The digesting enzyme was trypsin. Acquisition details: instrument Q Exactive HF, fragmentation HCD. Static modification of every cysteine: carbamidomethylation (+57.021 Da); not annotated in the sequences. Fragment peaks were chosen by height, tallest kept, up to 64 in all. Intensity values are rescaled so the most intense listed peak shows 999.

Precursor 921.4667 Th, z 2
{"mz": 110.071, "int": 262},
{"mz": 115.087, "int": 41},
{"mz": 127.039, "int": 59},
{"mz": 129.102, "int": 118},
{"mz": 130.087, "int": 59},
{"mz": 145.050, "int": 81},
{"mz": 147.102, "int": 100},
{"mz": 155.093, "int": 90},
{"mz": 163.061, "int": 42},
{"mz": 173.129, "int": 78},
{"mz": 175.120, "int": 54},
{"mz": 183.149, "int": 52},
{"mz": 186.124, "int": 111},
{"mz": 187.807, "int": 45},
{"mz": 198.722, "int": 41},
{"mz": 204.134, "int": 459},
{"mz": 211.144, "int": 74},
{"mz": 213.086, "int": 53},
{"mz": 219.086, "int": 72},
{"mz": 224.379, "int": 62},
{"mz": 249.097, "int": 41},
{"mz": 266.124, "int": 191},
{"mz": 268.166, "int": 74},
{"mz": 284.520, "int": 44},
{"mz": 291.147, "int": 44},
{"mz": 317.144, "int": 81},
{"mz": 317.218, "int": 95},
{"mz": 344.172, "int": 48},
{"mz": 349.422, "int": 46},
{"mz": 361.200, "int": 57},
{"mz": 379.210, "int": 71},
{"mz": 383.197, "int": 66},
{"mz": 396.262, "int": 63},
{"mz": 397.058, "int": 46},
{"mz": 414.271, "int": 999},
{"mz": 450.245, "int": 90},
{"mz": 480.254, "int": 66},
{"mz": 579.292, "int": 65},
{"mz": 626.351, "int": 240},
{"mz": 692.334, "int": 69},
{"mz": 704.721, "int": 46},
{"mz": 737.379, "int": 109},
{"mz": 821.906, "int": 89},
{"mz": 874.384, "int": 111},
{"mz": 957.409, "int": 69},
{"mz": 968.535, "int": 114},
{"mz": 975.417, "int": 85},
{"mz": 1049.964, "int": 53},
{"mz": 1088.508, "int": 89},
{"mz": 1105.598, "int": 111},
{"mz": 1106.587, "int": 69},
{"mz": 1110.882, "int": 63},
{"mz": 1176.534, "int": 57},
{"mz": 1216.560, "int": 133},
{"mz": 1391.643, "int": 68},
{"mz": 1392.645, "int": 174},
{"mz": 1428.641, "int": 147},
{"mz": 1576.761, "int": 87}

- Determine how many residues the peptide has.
  17 amino acid residues.

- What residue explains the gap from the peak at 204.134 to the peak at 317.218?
  gap=113.084; residue=leucine or isoleucine (L/I); residue mass=113.084

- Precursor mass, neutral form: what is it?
  Neutral mass: 1840.919 Da; formula: (m/z − 1.00728) × 2.

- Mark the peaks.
  204.134 is y2; 317.218 is y3; 414.271 is y4; 626.351 is y6; 968.535 is y9; 1105.598 is y10; 874.384 is b8; 975.417 is b9; 1088.508 is b10; 1216.560 is b11; 1428.641 is b13; 129.102 is y1-H2O; 130.087 is y1-NH3; 186.124 is y2-H2O; 396.262 is y4-H2O; 737.379 is y7-NH3; 957.409 is b9-H2O; 173.129 is a2; 183.149 is internal-PL-CO; 211.144 is internal-PL; 213.086 is internal-PD; 268.166 is internal-PLG; 317.144 is internal-STGA; 480.254 is internal-HTIQ; 110.071 is Imm-H

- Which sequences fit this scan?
  ISTGACFHTIQPDPLGK (prob. 0.99)

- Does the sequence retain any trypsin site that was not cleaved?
  None.

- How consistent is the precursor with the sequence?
  By calculation the m/z is 921.4644, which means an error of +2.5 ppm.

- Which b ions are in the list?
  b8, b9, b10, b11 and b13.

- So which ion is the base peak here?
  For m/z 414.271, the assignment is y4: the last 4 residues (PLGK), charge 1+.